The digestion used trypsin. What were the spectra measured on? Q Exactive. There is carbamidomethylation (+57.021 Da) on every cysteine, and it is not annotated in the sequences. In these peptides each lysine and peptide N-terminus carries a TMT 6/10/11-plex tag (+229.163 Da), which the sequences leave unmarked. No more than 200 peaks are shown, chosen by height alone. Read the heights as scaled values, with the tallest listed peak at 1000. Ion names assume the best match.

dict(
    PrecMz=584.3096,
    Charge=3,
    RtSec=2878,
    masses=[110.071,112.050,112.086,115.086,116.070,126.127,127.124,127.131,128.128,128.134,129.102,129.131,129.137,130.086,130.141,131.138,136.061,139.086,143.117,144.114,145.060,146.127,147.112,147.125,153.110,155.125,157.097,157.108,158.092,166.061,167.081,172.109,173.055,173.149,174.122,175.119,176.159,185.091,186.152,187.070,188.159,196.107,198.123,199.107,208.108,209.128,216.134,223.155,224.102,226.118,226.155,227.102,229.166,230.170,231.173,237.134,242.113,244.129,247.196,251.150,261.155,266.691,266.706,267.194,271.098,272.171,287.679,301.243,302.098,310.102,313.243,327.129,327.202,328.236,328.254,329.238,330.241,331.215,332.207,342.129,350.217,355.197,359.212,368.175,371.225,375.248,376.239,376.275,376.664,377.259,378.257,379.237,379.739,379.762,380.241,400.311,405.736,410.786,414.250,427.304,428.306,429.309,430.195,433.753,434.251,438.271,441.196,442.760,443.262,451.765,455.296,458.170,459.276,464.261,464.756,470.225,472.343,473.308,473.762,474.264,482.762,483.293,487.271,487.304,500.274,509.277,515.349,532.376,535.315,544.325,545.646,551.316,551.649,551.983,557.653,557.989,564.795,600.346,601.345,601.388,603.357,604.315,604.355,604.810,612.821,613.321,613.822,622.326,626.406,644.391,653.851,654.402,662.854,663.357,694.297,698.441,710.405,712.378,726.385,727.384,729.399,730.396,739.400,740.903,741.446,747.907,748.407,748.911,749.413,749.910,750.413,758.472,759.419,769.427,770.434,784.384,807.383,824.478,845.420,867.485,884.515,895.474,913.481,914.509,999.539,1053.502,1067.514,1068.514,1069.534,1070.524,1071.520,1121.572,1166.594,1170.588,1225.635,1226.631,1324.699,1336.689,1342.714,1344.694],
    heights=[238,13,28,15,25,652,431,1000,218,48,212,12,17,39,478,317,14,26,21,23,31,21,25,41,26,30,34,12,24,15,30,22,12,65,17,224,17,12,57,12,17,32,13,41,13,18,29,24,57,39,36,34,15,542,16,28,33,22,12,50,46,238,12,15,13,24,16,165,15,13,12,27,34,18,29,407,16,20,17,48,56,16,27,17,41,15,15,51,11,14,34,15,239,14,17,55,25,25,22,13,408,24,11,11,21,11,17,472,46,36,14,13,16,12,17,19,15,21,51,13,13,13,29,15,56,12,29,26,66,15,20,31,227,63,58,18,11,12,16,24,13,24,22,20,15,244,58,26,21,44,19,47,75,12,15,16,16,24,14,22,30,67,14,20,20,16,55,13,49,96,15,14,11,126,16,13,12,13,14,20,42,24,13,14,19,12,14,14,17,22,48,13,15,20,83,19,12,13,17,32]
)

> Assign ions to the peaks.
* 175.119 = y1 +R
* 532.376 = y2 +K
* 266.691 = y2++
* 331.215 = y3++ +E
* 758.472 = y4 +P
* 379.739 = y4++
* 329.238 = b1 +V
* 428.306 = b2 +V
* 654.402 = b4 +PE
* 769.427 = b5 +D
* 157.108 = y1-H2O
* 158.092 = y1-NH3
* 515.349 = y2-NH3
* 644.391 = y3-NH3
* 741.446 = y4-NH3
* 371.225 = y4-NH3++
* 414.250 = y5-H3PO4++
* 884.515 = y6-H3PO4
* 442.760 = y6-H3PO4++
* 999.539 = y7-H3PO4
* 500.274 = y7-H3PO4++
* 564.795 = y8-H3PO4++
* 1225.635 = y9-H3PO4
* 613.321 = y9-H3PO4++
* 1324.699 = y10-H3PO4
* 662.854 = y10-H3PO4++
* 895.474 = b7-H3PO4
* 1121.572 = b9-H3PO4
* 301.243 = a1
* 400.311 = a2
* 626.406 = a4
* 551.649 = precursor-H3PO4+++
* 145.060 = int DG-CO
* 173.055 = int DG
* 199.107 = int PE-CO
* 227.102 = int PE
* 302.098 = int EDG
* 342.129 = int PED
* 441.196 = int VPED
* 487.304 = int EK
* 112.086 = R-NH3 immonium
* 230.170 = cleaved tag
* 126.127 = reporter ion
* 127.124 = reporter ion
* 127.131 = reporter ion
* 128.128 = reporter ion
* 128.134 = reporter ion
* 129.131 = reporter ion
* 129.137 = reporter ion
* 130.141 = reporter ion
* 131.138 = reporter ion
* 231.173 = cleaved tag isotope
* 267.194 = y2++ isotope
* 330.241 = b1 isotope
* 380.241 = y4++ isotope
* 429.309 = b2 isotope
* 443.262 = y6-H3PO4++ isotope
* 551.983 = precursor-H3PO4+++ isotope
* 613.822 = y9-H3PO4++ isotope
* 663.357 = y10-H3PO4++ isotope
* 770.434 = b5 isotope
* 1226.631 = y9-H3PO4 isotope

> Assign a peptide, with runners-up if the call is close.
VVPEDGS[Phospho]PEKR
Probability correct: 0.99